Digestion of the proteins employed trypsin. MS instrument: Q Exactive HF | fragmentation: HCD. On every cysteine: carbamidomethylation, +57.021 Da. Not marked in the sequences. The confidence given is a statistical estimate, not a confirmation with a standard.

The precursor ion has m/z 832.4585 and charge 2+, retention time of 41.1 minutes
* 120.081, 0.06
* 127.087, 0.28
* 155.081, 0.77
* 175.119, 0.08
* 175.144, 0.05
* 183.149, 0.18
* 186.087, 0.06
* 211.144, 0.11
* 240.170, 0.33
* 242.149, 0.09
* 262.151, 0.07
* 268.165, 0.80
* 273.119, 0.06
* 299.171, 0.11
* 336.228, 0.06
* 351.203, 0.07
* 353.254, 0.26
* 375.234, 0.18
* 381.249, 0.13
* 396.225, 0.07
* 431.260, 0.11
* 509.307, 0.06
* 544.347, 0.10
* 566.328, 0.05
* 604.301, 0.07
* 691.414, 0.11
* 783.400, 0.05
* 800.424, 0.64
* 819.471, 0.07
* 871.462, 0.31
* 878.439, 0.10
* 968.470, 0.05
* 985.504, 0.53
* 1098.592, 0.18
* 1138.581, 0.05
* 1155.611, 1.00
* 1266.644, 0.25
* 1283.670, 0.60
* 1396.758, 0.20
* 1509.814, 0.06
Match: GPIIQGLNAPVNDLSR
Estimated probability: 99%
Other candidates: none
Matched intensity: 90%; Bonds covered: 12 of 15; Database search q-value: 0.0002; Termini: one end was not made by the enzyme; Order not fixed by the main ion series: G1-P2, P10-V11, N12-D13
Ions assigned: 1155.611 -> y11, 268.165 -> b3, 155.081 -> b2, 800.424 -> y7, 1283.670 -> y12, 985.504 -> y9, 240.170 -> a3, 871.462 -> y8, 127.087 -> a2, 353.254 -> a4, 1266.644 -> y12-NH3, 1396.758 -> y13, 1098.592 -> y10, 375.234 -> y3, 183.149 -> int(PI-CO), 381.249 -> b4, 299.171 -> int(IQG), 211.144 -> int(PI), 242.149 -> int(IQ), 175.119 -> y1, 604.301 -> y5, 262.151 -> y2, 396.225 -> int(LNAP), 509.307 -> b5, 186.087 -> int(QG), 783.400 -> y7-NH3, 566.328 -> b6, 968.470 -> y9-NH3, 1138.581 -> y11-NH3